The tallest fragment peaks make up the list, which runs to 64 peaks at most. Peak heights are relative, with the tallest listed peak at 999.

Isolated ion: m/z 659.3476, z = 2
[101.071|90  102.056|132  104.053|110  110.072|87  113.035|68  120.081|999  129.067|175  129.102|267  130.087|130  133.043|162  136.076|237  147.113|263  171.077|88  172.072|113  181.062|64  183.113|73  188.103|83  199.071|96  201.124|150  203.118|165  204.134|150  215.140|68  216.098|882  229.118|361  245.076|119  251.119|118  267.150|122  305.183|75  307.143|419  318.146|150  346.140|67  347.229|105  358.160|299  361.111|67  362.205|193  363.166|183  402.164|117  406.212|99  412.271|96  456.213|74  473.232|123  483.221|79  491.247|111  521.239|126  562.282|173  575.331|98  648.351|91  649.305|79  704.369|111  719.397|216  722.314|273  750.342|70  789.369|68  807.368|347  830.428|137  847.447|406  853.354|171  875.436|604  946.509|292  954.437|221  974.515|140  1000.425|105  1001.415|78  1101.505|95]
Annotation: y8 (847.447) | b2 (229.118) | b3 (358.160) | y1-H2O (129.102) | y1 (147.113) | b9-NH3 (954.437) | y7 (719.397) | a2 (201.124) | y8-NH3 (830.428) | immonium E (102.056) | y1-NH3 (130.087) | internal-QASD (402.164) | y3 (347.229) | y6 (648.351) | immonium Q (101.071)
Leading candidate: LDELQASDVTVK, probability 0.99
Modified residues: none
Elemental formula: C56H96N14O22
Precursor error: -1.3 ppm
Share of listed intensity explained: 26%
Bonds covered: 7 of 11
Taxon: Rattus norvegicus
Precursor neutral mass: 1316.681 Da
Residues whose order the peaks leave open: L1-D2, S7-V9, T10-V11

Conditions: Sampled organism(s): Rattus norvegicus. Sample conditions: material: primary hippocampal neurons, immunoprecipitate; time: 10 days in vitro. Proteolysis: trypsin. The instrument was Q Exactive HF-X. Fragments with a clear isotope pattern were recalculated as singly charged ions.